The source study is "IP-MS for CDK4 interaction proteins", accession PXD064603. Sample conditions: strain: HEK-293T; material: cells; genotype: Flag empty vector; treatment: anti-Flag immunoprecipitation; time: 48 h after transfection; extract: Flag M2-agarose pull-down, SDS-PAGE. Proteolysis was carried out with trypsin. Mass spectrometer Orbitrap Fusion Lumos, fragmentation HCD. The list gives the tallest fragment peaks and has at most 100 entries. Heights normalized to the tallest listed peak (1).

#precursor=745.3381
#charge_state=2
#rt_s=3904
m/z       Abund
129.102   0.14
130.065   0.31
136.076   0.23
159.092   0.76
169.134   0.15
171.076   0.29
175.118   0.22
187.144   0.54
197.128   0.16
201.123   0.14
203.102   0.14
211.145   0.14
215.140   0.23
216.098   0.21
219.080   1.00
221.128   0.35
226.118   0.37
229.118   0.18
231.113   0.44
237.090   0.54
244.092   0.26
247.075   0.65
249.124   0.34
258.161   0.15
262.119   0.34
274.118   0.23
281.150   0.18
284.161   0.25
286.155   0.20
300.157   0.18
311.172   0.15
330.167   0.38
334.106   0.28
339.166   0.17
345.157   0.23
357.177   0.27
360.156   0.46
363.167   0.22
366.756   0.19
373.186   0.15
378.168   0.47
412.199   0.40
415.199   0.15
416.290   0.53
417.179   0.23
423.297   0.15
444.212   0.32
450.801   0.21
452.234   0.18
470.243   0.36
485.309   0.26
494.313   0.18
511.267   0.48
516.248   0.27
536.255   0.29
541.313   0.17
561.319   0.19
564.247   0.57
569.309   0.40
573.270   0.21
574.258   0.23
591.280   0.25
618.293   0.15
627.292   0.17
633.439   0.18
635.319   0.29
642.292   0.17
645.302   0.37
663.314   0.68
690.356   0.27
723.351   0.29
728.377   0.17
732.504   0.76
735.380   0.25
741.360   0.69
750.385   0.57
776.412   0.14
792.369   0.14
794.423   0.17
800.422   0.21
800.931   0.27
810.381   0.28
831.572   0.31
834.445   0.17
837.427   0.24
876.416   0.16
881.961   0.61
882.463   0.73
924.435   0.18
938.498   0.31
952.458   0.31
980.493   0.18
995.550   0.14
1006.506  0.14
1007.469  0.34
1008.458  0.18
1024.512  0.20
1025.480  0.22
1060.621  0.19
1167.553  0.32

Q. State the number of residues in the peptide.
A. It contains 12 residues.

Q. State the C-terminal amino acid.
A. Serine, i.e. S.

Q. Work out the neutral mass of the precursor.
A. Mass (neutral) 1488.662 Da, computed as (m/z − 1.00728) × 2.

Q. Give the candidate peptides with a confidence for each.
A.
1. FTEWVFNTIDMS - 99%

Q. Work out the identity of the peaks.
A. 159.092 imm W, 219.080 y2-H2O, 221.128 a2, 231.113 b2-H2O, 237.090 y2, 249.124 b2, 330.167 TID internal, 334.106 y3-H2O, 345.157 FNT-H2O internal, 360.156 b3-H2O, 363.167 FNT internal, 378.168 b3, 415.199 EWV internal, 417.179 TEW internal, 444.212 NTID internal, 516.248 TEWV internal, 536.255 a4, 564.247 b4, 635.319 a5, 645.302 b5-H2O, 663.314 b5, 792.369 b6-H2O, 810.381 b6, 924.435 b7, 1007.469 b8-H2O, 1008.458 b8-NH3, 1025.480 b8

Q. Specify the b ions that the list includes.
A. b2, b3, b4, b5, b6, b7 and b8.

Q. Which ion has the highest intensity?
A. The identity of the m/z 219.080 peak is y2-H2O: the last 2 residues (MS), charge 1+ after loss of water.

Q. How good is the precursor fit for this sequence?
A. Using the theoretical m/z of 745.3370, one obtains an error of +1.4 ppm.